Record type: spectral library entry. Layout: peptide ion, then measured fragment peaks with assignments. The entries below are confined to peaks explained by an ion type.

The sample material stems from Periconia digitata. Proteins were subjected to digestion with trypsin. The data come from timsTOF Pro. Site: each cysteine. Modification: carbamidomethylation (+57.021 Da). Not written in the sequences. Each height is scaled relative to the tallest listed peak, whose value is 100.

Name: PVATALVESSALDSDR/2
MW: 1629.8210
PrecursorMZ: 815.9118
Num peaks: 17
440.2470 1 b5
553.3300 4 b6
652.3970 4 b7
676.3250 2 y6
763.3550 2 y7
781.4410 3 b8
806.9100 1 precursor-H2O 2+
807.4130 3 precursor-NH3 2+
850.3870 4 y8
868.4740 1 b9
979.4260 12 y9
1078.4960 8 y10
1191.5760 4 y11
1262.6200 1 y12
1363.6650 1 y13
1434.7159 3 y14
1630.8140 100 precursor
Posterior probability: 99%

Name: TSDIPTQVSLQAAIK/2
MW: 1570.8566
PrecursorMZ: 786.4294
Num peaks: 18
286.0990 2 b3-H2O
304.1110 11 b3
389.1980 6 a4
402.2670 2 y4
417.1950 10 b4
514.2470 3 b5
643.4070 2 y6
730.4370 12 y7
743.3510 2 b7
777.9170 2 precursor-NH3 2+
829.5090 5 y8
842.4220 4 b8
957.5630 3 y9
1058.6060 5 y10
1137.6520 6 y11-H2O
1155.6680 100 y11
1268.7480 4 y12
1571.8500 33 precursor
Posterior probability: 99%

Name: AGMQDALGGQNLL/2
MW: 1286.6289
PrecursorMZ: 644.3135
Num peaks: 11
475.1960 19 a5
503.1910 42 b5
584.2910 35 y6-NH3
687.3080 100 b7
697.3800 30 y7-NH3
900.4770 37 y9
912.3950 31 b10-NH3
929.4090 49 b10
1026.4399 36 b11-NH3
1028.5179 27 y10
1043.4520 90 b11
Posterior probability: 99%